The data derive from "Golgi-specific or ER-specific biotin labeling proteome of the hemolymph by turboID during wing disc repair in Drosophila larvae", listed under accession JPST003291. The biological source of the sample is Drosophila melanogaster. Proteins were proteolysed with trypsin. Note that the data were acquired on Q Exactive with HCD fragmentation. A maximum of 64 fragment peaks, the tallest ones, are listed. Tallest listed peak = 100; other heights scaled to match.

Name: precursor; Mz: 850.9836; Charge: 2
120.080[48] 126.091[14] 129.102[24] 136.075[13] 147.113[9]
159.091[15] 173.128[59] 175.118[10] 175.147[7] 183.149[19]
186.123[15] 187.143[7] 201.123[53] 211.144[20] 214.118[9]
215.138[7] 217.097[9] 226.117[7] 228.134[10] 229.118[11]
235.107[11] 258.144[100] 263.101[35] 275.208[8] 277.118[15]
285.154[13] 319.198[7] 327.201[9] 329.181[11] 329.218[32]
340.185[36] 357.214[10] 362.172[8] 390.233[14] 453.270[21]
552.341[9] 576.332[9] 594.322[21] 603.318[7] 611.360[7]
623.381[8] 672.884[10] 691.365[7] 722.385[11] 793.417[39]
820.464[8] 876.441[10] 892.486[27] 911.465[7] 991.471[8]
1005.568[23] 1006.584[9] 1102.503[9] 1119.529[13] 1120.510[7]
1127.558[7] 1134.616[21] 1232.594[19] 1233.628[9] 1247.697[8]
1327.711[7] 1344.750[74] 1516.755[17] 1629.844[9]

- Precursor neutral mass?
  1699.953 Da, from (m/z − 1.00728) × 2.

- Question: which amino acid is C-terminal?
  The residue is lysine (K).

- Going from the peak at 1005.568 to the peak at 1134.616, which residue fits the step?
  The distance between the peaks is 129.048, which fits the residue mass of glutamate (E), 129.043.

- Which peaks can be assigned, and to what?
  147.113 (y1+ +K) | 319.198 (y3+ +AT) | 390.233 (y4+ +A) | 594.322 (y6+ +GF) | 722.385 (y7+ +Q) | 793.417 (y8+ +A) | 892.486 (y9+ +V) | 1005.568 (y10+ +L) | 1134.616 (y11+ +E) | 1247.697 (y12+ +L) | 1344.750 (y13+ +P) | 672.884 (y13++) | 201.123 (b2+ +SI) | 258.144 (b3+ +G) | 357.214 (b4+ +V) | 129.102 (y1-H2O+) | 1327.711 (y13-NH3+) | 173.128 (a2+) | 329.218 (a4+) | 183.149 (internal-PL-CO) | 211.144 (internal-PL) | 340.185 (internal-PLE) | 453.270 (internal-PLEL) | 552.341 (internal-PLELV) | 120.080 (immonium F)

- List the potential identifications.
  SIGVPLELVAQGFAATK
Estimated confidence: 0.99
Other contenders: -

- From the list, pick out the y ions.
  y1, y3, y4, y6, y7, y8, y9, y10, y11, y12 and y13.